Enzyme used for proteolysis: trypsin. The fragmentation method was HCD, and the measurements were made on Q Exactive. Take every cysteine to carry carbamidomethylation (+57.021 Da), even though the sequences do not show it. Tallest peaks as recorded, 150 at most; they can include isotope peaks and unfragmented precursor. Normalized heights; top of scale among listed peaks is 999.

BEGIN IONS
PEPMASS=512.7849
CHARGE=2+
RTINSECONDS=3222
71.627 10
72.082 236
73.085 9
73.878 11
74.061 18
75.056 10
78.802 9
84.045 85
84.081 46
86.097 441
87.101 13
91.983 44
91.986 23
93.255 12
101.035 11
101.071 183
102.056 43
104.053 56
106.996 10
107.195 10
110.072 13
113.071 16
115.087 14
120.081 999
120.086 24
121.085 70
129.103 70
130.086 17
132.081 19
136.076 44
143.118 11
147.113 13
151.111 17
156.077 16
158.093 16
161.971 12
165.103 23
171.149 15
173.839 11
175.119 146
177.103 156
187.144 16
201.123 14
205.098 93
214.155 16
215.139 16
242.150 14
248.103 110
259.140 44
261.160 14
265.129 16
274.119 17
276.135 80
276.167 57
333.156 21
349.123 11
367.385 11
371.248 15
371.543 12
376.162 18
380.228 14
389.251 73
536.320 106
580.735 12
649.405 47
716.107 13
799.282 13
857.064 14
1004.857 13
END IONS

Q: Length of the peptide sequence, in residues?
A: It has 8 residues.

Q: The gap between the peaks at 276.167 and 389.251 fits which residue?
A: It works out to 113.084, which fits leucine or isoleucine (L/I) (residue mass 113.084).

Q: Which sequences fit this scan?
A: (+43.01)-GFQLFITR (90%)

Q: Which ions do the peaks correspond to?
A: 74.061 is imm T; 84.045 is imm Q-NH3; 86.097 is imm L/I; 87.101 is imm L/I iso1; 101.035 is b1; 101.071 is imm Q; 120.081 is imm F; 121.085 is imm F iso1; 158.093 is y1-NH3; 175.119 is y1; 187.144 is IT-CO internal; 214.155 is QL-CO internal; 215.139 is IT internal; 242.150 is QL internal; 248.103 is b2; 259.140 is y2-NH3; 261.160 is LF internal; 276.135 is FQ internal; 276.167 is y2; 376.162 is b3; 380.228 is y6-H2O^2; 389.251 is y3; 536.320 is y4; 649.405 is y5

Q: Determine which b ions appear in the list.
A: b1, b2 and b3.